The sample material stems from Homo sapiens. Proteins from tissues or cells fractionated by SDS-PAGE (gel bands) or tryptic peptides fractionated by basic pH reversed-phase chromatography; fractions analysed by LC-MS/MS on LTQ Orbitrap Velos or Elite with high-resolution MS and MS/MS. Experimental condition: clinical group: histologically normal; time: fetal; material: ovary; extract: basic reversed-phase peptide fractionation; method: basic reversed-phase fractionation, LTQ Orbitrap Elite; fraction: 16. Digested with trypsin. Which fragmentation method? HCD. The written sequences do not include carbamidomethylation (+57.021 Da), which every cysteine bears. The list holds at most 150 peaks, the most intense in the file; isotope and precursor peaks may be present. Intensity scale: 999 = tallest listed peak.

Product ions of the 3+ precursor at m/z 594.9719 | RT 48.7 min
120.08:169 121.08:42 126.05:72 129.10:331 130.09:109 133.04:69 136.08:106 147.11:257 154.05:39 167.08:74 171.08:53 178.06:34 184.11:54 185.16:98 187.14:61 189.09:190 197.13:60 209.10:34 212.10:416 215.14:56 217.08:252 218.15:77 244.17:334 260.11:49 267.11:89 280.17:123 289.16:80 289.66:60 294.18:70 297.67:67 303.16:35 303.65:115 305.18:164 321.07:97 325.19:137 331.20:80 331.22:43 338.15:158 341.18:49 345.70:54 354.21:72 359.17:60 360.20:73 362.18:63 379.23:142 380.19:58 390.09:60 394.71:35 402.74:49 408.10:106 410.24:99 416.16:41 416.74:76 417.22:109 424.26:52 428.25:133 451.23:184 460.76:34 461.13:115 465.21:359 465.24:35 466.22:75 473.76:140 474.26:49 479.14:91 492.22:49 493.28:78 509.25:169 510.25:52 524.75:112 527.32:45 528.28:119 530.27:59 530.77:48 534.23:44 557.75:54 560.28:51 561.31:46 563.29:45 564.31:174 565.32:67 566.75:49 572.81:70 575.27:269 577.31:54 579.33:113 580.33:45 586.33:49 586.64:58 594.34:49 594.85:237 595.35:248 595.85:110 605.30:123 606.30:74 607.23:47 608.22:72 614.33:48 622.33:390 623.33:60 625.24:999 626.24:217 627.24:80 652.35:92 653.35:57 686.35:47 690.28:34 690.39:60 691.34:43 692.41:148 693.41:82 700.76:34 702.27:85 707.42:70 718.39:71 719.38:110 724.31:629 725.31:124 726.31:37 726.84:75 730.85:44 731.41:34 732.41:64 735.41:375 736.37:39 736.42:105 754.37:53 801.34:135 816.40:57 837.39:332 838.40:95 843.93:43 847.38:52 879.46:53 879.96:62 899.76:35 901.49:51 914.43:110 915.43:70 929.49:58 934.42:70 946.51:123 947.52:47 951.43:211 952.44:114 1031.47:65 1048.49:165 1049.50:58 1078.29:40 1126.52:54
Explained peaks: 147.11 -> y1 +K | 218.15 -> y2 +A | 305.18 -> y3 +S | 465.21 -> y4 +C | 625.24 -> y5 +C | 724.31 -> y6 +V | 837.39 -> y7 +L | 951.43 -> y8 +N | 1048.49 -> y9 +P | 524.75 -> y9++ | 509.25 -> b4 | 622.33 -> b5 +I | 735.41 -> b6 +L | 416.74 -> b7++ +P | 946.51 -> b8 +N | 473.76 -> b8++ | 129.10 -> y1-H2O | 130.09 -> y1-NH3 | 607.23 -> y5-H2O | 608.22 -> y5-NH3 | 934.42 -> y8-NH3 | 1031.47 -> y9-NH3 | 492.22 -> b4-NH3 | 605.30 -> b5-NH3 | 303.16 -> b5-NH3++ | 718.39 -> b6-NH3 | 929.49 -> b8-NH3 | 465.24 -> b8-NH3++ | 594.34 -> a5 | 707.42 -> a6 | 184.11 -> internal PN-CO | 209.10 -> internal AH | 212.10 -> internal PN | 260.11 -> internal VC | 267.11 -> internal HE | 321.07 -> internal CC | 325.19 -> internal LPN | 338.15 -> internal AHE | 362.18 -> internal HEI-H2O | 380.19 -> internal HEI | 390.09 -> internal CCS-H2O | 408.10 -> internal CCS | 424.26 -> internal PNLV | 451.23 -> internal AHEI | 479.14 -> internal CCSA | 133.04 -> immonium C(cam) | 466.22 -> y4 M+1 | 474.26 -> b8++ M+1 | 510.25 -> b4 M+1 | 623.33 -> b5 M+1 | 626.24 -> y5 M+1 | 627.24 -> y5 M+2 | 725.31 -> y6 M+1 | 726.31 -> y6 M+2 | 736.42 -> b6 M+1 | 838.40 -> y7 M+1 | 947.52 -> b8 M+1 | 952.44 -> y8 M+1
Hits:
1. [Carbamyl]-KAHEILPNLVCCSAK 99%
Formula: C75H127N23O23S2
Calculated monoisotopic mass: 1781.8917 Da
Mass error: +1.2 ppm
Bonds covered: 11 of 14
Protein: T-complex protein 1 subunit theta (CCT8, P50990)
Location: 138-152
Protein's organism: Homo sapiens
Order not fixed by the main ion series: K1-E4